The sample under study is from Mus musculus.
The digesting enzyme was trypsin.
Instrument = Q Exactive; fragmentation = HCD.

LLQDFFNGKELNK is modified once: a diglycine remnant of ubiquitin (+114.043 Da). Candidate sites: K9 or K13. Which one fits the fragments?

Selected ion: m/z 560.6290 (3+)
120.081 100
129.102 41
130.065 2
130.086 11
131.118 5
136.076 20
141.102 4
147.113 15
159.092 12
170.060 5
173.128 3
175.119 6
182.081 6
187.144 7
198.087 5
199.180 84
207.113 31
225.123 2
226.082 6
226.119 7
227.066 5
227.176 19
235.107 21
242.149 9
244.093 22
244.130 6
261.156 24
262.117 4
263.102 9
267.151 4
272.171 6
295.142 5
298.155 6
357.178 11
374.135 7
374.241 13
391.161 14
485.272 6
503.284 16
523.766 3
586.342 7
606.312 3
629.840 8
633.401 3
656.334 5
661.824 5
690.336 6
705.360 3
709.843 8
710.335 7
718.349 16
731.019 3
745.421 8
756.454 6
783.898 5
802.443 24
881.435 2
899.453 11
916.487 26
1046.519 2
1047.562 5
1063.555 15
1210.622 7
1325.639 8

The modification is placed on K9, which gives LLQDFFNGK[GG]ELNK. Fits K9, not K13: y1 at 147.113, y3 at 374.241 and y4 at 503.284.

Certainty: firm
Fragment assignments:
y1	147.113
y2	261.156
y3	374.241
y4	503.284
y5	745.421
y6	802.443
y7	916.487
y8	1063.555
y9	1210.622
y10	1325.639
y12^2	783.898
b2	227.176
y1-18	129.102
y1-17	130.086
y2-17	244.130
y4-18	485.272
y7-17	899.453
y8-17	1046.519
y8-17^2	523.766
y11-18^2	718.349
a2	199.180
int DF-28	235.107
int LQ	242.149
int QD	244.093
int FN	262.117
int DF	263.102
int FF-28	267.151
int FF	295.142
int LQD	357.178
int QDF	391.161
F immonium	120.081